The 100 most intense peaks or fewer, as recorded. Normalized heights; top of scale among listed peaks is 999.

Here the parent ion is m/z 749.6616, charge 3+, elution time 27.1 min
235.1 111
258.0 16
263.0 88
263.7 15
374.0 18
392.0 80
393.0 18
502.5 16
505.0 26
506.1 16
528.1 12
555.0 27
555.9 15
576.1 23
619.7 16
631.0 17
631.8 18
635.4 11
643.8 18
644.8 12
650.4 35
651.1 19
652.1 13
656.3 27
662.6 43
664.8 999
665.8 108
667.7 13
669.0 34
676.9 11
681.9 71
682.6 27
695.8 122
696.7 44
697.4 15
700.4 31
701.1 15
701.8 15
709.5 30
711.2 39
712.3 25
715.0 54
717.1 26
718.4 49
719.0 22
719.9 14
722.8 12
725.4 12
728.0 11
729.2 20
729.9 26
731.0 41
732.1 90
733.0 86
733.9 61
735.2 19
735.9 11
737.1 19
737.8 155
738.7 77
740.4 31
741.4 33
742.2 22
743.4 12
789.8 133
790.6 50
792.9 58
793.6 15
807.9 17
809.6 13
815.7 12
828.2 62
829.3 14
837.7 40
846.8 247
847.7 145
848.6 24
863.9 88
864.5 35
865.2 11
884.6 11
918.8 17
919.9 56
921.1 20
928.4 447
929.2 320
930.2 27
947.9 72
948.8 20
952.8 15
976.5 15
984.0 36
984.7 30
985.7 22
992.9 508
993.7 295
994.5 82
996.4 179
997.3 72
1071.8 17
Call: DFEYNSETQESQKQEQEK
Confidence: 99%
Modifications: none
Monoisotopic mass: 2245.9611 Da
Error: +0.8 ppm
Explained intensity: 30%
Bonds covered: 6 of 17
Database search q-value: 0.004
Order taken from the database: D1-F2, S6-E7, T8-Q12, K13-K18
What each peak is:
- y(16) 2+, 992.9
- y(15) 2+, 928.4
- y(14) 2+, 846.8
- y(12)-NH3 2+ or y(12)-H2O 2+, 737.8
- y(13) 2+, 789.8
- a(2), 235.1
- b(2), 263.0
- b(3), 392.0
- y(11) 2+, 681.9
- b(4), 555.0
- b(12) 2+, 729.9
- b(3) isotope, 393.0

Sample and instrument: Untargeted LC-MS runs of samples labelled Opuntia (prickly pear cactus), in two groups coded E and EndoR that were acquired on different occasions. The proteins had been digested by trypsin. These are CID spectra. MS2 resolution: low (0.5 m/z tolerance).